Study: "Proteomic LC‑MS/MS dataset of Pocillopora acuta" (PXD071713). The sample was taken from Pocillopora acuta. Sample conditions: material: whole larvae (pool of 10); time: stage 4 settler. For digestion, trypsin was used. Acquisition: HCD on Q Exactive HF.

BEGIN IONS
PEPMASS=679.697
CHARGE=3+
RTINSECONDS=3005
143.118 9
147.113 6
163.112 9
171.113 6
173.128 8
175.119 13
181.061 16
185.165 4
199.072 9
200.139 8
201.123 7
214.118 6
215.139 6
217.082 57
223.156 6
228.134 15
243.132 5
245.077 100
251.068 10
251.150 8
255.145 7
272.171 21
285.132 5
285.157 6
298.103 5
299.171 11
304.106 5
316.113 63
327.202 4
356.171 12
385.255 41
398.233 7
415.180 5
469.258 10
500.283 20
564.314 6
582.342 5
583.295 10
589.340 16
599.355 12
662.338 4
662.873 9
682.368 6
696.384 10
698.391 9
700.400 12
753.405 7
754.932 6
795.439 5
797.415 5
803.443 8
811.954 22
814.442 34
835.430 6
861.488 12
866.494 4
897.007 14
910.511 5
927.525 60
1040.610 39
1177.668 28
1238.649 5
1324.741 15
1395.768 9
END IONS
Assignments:
mz,ion
143.118,internal AV-CO
171.113,internal AV
173.128,internal TV-CO
175.119,y1
200.139,internal NL-CO
201.123,internal TV
214.118,internal VN
217.082,a2
223.156,internal HI-CO
228.134,internal NL
245.077,b2
251.150,internal HI
255.145,y2-NH3
272.171,y2
285.132,internal FH
285.157,internal AVN
298.103,b3-H2O
299.171,internal NLA
316.113,b3
327.202,internal VNL
356.171,internal AFH
385.255,y3
415.180,b4
469.258,internal LAFH
500.283,y4
589.340,y10++
599.355,y5
662.873,y11++
698.391,y12++
700.400,y6
754.932,y13++
797.415,y7-NH3
803.443,y14-NH3++
811.954,y14++
814.442,y7
861.488,y15++
897.007,y16++
927.525,y8
1040.610,y9
1177.668,y10
1324.741,y11
1395.768,y12
Sequence: DEAVNLAFHILNTVDIPR (near certain, 99%)
Modifications: none; Chemical formula: C91H145N25O28; Theoretical neutral mass: 2036.0691 Da; Bond coverage: 16 of 17; Observed mass: 2036.069 Da; Stretches of unproven order: D1-E2